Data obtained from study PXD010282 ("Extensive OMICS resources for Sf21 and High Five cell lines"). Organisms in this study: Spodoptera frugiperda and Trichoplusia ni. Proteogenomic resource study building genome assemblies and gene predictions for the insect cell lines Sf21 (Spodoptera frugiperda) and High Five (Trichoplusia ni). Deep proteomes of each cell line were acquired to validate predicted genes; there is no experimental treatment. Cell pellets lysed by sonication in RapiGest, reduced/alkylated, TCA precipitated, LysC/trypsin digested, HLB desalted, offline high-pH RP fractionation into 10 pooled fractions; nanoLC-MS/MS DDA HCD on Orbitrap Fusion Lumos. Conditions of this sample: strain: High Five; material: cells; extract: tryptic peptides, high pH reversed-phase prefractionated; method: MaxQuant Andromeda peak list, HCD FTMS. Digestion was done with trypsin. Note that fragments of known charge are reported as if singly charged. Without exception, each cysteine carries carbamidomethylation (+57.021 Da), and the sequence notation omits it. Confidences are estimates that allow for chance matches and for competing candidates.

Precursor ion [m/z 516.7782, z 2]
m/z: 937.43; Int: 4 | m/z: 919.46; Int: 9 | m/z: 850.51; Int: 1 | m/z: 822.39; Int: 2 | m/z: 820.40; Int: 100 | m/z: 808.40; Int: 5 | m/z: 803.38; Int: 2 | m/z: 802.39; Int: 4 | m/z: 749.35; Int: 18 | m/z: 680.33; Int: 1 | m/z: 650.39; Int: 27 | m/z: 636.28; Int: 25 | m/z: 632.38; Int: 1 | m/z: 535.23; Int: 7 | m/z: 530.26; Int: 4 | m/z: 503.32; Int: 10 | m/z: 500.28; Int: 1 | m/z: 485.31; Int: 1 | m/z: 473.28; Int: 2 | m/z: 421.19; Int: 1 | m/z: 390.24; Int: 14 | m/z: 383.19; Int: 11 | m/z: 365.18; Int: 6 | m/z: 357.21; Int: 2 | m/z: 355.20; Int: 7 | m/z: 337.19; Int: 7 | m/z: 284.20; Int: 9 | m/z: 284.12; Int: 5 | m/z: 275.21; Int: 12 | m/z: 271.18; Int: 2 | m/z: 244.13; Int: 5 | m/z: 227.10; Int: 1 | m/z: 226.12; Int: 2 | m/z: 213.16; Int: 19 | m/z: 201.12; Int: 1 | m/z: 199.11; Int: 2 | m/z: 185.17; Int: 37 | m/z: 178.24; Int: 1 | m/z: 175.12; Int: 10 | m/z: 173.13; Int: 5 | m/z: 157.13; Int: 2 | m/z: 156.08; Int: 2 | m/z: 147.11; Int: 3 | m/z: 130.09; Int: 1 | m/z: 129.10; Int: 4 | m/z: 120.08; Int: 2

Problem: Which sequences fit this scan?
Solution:
* LVALTNMDR 99%

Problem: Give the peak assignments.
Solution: 175.12 = y1; 185.17 = a2; 213.16 = b2; 284.20 = b3; 421.19 = y3; 535.23 = y4; 636.28 = y5; 802.39 = y7-H2O; 820.40 = y7; 919.46 = y8

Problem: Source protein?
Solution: RB1-inducible coiled-coil protein 1 (SFRICE_006924, A0A2H1WST9, Spodoptera frugiperda), residues 912 to 920 (not unique: other genes encoding it, 2).

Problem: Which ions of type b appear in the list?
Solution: b2 and b3.